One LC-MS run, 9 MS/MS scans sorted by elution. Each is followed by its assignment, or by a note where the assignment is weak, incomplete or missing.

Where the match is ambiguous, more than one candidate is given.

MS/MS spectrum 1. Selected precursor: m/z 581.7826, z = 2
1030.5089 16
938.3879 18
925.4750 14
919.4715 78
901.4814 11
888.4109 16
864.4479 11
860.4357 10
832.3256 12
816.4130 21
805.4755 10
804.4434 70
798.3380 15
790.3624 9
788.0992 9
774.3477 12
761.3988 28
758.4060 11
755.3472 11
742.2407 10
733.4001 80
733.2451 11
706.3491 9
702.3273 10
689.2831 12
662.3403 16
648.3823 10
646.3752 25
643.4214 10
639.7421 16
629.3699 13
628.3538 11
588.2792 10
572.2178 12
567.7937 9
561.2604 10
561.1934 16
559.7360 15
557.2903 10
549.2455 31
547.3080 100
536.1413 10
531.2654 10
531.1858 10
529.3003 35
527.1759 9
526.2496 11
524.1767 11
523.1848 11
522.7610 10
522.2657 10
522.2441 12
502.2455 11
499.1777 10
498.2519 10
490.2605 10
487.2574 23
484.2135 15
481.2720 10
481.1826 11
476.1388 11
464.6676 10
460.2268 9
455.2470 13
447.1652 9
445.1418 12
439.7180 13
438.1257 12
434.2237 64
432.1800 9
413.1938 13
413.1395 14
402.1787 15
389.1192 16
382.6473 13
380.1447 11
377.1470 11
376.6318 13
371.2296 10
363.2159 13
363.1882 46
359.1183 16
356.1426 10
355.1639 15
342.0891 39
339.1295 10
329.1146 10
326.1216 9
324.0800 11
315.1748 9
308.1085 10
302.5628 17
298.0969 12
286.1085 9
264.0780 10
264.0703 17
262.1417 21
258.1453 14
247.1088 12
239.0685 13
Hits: {"DQDASVIATDK": 0.99}
Monoisotopic mass: 1161.5513 Da; Mass error: -0.6 ppm; Cleavages seen: 8 of 10; Neutral mass: 1161.551 Da
Fragment assignments:
internal-ASV	258.1453
y2	262.1417
y6-NH3(2+)	315.1748
b3-NH3	342.0891
b3	359.1183
y3	363.1882
internal-ASVI	371.2296
y4	434.2237
b5-H2O	499.1777
y5-H2O	529.3003
y5	547.3080
y6	646.3752
y7	733.4001
y8	804.4434
y9	919.4715
y10-NH3	1030.5089

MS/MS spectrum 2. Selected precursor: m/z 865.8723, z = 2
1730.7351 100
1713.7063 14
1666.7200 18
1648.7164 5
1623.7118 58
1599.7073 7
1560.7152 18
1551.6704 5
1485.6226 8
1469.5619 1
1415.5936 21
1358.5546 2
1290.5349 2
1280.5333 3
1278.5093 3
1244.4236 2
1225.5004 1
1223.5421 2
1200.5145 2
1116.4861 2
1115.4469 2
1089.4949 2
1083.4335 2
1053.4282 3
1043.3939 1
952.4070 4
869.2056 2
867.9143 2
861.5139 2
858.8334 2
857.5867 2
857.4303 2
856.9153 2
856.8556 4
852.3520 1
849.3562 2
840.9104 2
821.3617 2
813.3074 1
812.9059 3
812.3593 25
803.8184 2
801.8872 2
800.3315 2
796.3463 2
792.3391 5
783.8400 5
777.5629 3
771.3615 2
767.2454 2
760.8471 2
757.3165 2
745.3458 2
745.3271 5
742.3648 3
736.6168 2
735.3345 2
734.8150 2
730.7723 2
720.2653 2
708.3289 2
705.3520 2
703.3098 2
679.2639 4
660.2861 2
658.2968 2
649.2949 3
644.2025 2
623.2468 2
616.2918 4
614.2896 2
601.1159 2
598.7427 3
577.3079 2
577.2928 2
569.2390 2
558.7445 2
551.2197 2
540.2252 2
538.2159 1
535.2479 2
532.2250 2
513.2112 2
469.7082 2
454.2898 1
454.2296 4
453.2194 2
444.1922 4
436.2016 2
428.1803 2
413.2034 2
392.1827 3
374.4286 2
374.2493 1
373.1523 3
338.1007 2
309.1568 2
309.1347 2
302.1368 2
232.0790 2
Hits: {"MIAHYYTC(cam)DSDVQK": 0.90}
Monoisotopic mass: 1729.7440 Da; Mass error: -8.1 ppm; Cleavages seen: 6 of 13; Neutral mass: 1729.730 Da
Fragment assignments:
b4	453.2194
b9-H2O(2+)	569.2390
b5	616.2918
b11(2+)	679.2639
y12-H2O(2+)	734.8150
y8	952.4070
y9	1115.4469
y10	1278.5093
y11	1415.5936
y13	1599.7073

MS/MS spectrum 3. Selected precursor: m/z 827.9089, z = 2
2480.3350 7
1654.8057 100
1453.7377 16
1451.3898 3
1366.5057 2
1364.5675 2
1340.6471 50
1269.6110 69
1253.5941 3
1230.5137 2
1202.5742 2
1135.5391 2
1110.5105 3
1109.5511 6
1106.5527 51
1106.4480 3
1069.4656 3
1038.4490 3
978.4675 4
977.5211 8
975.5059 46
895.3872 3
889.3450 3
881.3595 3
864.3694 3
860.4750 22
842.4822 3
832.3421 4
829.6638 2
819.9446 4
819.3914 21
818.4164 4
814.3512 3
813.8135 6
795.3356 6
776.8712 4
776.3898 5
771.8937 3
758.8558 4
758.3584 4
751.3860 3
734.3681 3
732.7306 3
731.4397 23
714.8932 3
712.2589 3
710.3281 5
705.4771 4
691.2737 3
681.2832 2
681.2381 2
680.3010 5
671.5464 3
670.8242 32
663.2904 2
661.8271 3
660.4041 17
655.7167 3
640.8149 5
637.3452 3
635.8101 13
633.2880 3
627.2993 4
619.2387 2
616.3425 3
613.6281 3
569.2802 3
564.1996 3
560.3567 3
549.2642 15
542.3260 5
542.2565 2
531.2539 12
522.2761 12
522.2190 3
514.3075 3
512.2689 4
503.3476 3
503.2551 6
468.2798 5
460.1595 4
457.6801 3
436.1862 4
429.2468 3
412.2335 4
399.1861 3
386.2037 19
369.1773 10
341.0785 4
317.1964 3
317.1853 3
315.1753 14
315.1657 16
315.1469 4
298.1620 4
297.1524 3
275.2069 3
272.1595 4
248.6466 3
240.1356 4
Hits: {"NSIAYMDEATGNLKK": 0.99}
Monoisotopic mass: 1653.8032 Da; Mass error: +0.0 ppm; Cleavages seen: 9 of 14; Neutral mass: 1653.803 Da
Fragment assignments:
internal-SIA	272.1595
y2	275.2069
b3-H2O	297.1524
b3	315.1657
b4-NH3	369.1773
b4	386.2037
b5-H2O	531.2539
y5-NH3	542.3260
b5	549.2642
y6	660.4041
y12-H2O(2+)	661.8271
b6-NH3	663.2904
y12(2+)	670.8242
b6	680.3010
y7	731.4397
b7	795.3356
prec-NH3(2+)	819.3914
y8-H2O	842.4822
y8	860.4750
y9	975.5059
y10	1106.5527
y11	1269.6110
y12	1340.6471
y13	1453.7377
prec	1654.8057

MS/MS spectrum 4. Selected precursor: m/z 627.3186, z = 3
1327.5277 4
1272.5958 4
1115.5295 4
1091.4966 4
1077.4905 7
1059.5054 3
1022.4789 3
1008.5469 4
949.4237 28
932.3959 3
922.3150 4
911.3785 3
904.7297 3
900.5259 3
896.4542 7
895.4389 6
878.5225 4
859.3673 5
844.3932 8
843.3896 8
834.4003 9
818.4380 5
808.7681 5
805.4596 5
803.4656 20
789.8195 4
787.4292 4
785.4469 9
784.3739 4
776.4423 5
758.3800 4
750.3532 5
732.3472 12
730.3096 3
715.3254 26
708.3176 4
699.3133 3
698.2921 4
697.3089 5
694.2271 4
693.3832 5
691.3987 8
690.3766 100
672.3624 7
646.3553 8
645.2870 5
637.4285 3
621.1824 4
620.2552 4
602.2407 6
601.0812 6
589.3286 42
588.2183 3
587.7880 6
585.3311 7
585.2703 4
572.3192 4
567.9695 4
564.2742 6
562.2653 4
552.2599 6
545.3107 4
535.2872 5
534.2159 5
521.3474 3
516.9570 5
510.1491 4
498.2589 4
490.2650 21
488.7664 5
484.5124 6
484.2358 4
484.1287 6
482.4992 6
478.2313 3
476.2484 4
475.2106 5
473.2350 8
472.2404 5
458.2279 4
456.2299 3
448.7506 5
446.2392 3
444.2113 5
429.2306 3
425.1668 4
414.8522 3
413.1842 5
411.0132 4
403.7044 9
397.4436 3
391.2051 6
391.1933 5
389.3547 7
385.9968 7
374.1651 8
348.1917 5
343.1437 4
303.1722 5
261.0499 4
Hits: {"AYIKDDQDQLTVVTDR": 0.99}
Monoisotopic mass: 1878.9323 Da; Mass error: +0.9 ppm; Cleavages seen: 8 of 15; Neutral mass: 1878.934 Da
Fragment assignments:
b3	348.1917
y3-NH3	374.1651
y3	391.1933
internal-DQLT	458.2279
internal-IKDD	472.2404
y4-NH3	473.2350
b8(2+)	475.2106
y4	490.2650
y5	589.3286
y6-H2O	672.3624
y6	690.3766
y7-H2O	785.4469
y7	803.4656
b7	834.4003
y15-NH3(2+)	896.4542
b8-NH3	932.3959
b8	949.4237
b9	1077.4905
y11-NH3	1272.5958

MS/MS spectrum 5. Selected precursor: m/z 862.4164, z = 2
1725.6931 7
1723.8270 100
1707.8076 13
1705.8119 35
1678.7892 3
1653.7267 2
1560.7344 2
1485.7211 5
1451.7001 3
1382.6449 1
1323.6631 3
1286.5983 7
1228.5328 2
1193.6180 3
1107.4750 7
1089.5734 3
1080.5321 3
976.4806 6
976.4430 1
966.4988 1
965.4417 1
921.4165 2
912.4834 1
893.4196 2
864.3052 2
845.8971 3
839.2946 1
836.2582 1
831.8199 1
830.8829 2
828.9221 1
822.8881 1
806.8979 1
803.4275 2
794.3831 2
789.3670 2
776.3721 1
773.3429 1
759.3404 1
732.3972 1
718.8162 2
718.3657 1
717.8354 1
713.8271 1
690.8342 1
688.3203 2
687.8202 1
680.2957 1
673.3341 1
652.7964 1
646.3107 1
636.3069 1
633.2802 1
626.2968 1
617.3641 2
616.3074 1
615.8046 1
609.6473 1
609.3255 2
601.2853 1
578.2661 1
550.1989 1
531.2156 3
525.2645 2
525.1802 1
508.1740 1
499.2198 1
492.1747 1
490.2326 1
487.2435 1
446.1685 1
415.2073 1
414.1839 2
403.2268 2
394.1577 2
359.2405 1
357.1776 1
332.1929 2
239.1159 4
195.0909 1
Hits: {"HTYEINYADLTANAK": 0.99}
Monoisotopic mass: 1722.8213 Da; Mass error: -1.8 ppm; Cleavages seen: 10 of 14; Neutral mass: 1722.818 Da
Fragment assignments:
b2	239.1159
y3	332.1929
y4	403.2268
b4	531.2156
y6	617.3641
b5-H2O	626.2968
b11-NH3(2+)	652.7964
b12-H2O(2+)	687.8202
b12-NH3(2+)	688.3203
y7	732.3972
b14(2+)	789.3670
y8	803.4275
a7	893.4196
b7	921.4165
y9	966.4988
y10	1080.5321
b9	1107.4750
y11	1193.6180
y13	1485.7211
prec	1723.8270

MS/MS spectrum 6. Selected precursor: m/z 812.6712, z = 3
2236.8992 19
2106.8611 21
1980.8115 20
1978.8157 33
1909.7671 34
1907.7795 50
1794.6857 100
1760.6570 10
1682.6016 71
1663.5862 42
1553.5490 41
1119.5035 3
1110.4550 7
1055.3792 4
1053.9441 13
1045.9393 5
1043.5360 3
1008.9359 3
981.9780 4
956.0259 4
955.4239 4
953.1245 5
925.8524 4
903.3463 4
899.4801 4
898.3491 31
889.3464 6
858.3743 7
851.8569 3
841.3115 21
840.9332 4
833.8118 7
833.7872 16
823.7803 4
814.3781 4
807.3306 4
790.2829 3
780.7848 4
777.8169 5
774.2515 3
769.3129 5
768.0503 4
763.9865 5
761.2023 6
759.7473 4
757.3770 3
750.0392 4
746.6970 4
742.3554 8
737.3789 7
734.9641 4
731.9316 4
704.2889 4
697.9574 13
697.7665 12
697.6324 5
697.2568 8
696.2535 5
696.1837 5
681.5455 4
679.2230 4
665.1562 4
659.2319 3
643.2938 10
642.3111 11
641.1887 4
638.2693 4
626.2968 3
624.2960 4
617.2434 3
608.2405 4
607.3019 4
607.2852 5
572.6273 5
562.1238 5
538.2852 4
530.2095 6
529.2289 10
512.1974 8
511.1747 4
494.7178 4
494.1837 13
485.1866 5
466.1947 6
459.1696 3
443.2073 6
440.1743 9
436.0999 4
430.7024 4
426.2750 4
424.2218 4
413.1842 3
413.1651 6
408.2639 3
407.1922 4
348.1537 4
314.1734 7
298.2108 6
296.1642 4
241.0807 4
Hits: {"EAEQALLQC(cam)C(cam)DMEDHAEC(cam)VK": 0.90}
Monoisotopic mass: 2434.9862 Da; Mass error: +2.3 ppm; Cleavages seen: 9 of 19; Neutral mass: 2434.992 Da
Fragment assignments:
internal-ALL	298.2108
internal-QALL	426.2750
b4-H2O	440.1743
b5-NH3	512.1974
b5	529.2289
y10-H2O(2+)	608.2405
y10(2+)	617.2434
b6-H2O	624.2960
b6	642.3111
y11(2+)	697.2568
b7-H2O	737.3789
y13(2+)	841.3115
y7	858.3743
y14-NH3(2+)	889.3464
y17(2+)	1053.9441
y12	1553.5490
y13-H2O	1663.5862
y14	1794.6857
y15	1907.7795
y16	1978.8157
y17	2106.8611

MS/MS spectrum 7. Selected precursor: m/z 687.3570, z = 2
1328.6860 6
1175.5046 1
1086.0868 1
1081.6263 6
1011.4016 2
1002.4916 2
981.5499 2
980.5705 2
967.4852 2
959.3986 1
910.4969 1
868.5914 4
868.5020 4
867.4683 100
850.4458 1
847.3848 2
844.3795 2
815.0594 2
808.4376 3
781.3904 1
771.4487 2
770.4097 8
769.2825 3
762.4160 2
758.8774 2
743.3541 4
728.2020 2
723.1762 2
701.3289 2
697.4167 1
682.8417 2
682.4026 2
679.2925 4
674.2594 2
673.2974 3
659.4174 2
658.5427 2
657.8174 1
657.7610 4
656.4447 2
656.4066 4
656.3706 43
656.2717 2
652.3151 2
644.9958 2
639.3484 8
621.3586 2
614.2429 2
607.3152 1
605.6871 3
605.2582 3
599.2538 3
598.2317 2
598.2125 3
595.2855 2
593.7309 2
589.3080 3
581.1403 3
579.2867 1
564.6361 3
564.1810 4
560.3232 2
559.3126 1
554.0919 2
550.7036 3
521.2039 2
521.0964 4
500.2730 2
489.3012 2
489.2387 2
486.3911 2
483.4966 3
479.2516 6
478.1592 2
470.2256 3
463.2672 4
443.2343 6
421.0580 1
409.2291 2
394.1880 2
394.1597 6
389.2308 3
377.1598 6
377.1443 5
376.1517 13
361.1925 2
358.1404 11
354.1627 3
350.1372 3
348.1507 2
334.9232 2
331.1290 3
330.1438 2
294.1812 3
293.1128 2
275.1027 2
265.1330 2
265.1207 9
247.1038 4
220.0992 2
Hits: {"EYTLPNPPSISR": 0.99}
Monoisotopic mass: 1372.6987 Da; Mass error: +0.6 ppm; Cleavages seen: 6 of 11; Neutral mass: 1372.699 Da
Fragment assignments:
a2	265.1207
b2-H2O	275.1027
b2	293.1128
b3-H2O	376.1517
b3	394.1597
b4-H2O	489.2387
y5	559.3126
y6-NH3	639.3484
y6	656.3706
y7	770.4097
y8-NH3	850.4458
y8	867.4683

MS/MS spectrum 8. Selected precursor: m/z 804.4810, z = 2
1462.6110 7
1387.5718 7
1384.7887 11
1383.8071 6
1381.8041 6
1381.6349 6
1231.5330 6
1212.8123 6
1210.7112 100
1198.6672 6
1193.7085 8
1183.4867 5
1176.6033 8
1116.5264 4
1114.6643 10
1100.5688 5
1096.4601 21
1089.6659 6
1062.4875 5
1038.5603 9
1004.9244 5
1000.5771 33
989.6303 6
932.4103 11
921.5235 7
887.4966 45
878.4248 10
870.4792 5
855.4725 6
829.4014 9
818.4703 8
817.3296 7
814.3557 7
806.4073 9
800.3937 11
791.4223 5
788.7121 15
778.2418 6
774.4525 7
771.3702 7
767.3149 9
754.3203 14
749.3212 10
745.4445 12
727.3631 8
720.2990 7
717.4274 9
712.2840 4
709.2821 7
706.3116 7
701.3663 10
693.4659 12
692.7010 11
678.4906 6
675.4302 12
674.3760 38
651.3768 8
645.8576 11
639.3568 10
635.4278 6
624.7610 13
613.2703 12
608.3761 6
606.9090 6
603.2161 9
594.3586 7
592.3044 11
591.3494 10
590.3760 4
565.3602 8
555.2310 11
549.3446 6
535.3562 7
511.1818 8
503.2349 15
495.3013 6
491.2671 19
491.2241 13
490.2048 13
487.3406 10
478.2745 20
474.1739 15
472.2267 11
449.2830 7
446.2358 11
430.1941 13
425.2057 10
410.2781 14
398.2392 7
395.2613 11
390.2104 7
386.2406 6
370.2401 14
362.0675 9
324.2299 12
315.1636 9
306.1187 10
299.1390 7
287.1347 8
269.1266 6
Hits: {"LIGNPIINVALTGQGK": 0.90}
Monoisotopic mass: 1606.9406 Da; Mass error: +4.2 ppm; Cleavages seen: 6 of 15; Neutral mass: 1606.947 Da
Fragment assignments:
internal-GNP	269.1266
internal-TGQ	287.1347
y3-NH3	315.1636
internal-PII	324.2299
b4	398.2392
b5-NH3	478.2745
b5	495.3013
b6-H2O	590.3760
b6-NH3	591.3494
b6	608.3761
y7	674.3760
b8-NH3	818.4703
y9-NH3	870.4792
y9	887.4966
y10	1000.5771
y12-NH3	1193.7085
y12	1210.7112
y14	1381.8041

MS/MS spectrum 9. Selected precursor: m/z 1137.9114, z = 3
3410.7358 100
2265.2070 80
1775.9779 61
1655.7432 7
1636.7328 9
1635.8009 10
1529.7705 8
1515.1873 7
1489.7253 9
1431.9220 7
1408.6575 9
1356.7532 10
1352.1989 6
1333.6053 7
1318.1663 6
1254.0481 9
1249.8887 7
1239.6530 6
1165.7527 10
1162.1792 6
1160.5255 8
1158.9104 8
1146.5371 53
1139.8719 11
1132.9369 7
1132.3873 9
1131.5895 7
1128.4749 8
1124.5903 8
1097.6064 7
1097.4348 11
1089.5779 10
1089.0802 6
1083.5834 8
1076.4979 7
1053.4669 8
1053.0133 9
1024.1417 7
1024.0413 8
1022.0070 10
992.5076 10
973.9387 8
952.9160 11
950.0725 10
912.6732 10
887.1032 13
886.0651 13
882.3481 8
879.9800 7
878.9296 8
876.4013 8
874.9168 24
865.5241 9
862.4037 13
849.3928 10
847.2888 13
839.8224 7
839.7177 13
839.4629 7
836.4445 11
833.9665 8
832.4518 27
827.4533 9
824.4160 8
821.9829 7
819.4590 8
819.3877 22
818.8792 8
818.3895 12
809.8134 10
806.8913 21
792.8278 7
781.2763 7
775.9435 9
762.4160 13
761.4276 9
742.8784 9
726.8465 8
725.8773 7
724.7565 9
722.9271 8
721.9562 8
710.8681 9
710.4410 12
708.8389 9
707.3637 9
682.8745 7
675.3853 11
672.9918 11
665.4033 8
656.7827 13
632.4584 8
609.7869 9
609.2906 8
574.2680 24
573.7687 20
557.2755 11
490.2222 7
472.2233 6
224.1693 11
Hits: {"VPVLLGVTNHEFGWILPSSFAPPGWSEGFNR picked at isotope +1": 0.50, "VPVLLGVTNHEFGWILPSSFAPPGWSEGFDR": 0.10, "none of these": 0.40}
More than one peptide fits the precursor and some of the fragments.
Neutral mass: 3410.712 Da (M+1 peak)
Fragment assignments for the leading candidate:
y10(2+)	573.7687
y10(2+) iso1	574.2680
y11(2+)	609.2906
y11(2+) iso1	609.7869
y15(2+)	818.3895
y16(2+)	874.9168
b16-NH3(2+)	879.9800
b19(2+)	1024.0413
y19(2+)	1053.0133
b20-NH3(2+)	1089.0802
b20-NH3(2+) iso1	1089.5779
b20(2+)	1097.6064
b21-NH3(2+)	1124.5903
prec-H2O(3+)	1131.5895
y10	1146.5371
b16	1775.9779
b21	2265.2070
prec	3410.7358

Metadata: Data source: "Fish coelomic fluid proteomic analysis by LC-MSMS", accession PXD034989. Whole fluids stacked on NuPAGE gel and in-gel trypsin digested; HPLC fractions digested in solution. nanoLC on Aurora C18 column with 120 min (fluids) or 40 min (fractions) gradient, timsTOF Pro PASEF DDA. Protease: trypsin. The experiment used timsTOF Pro as its mass spectrometer.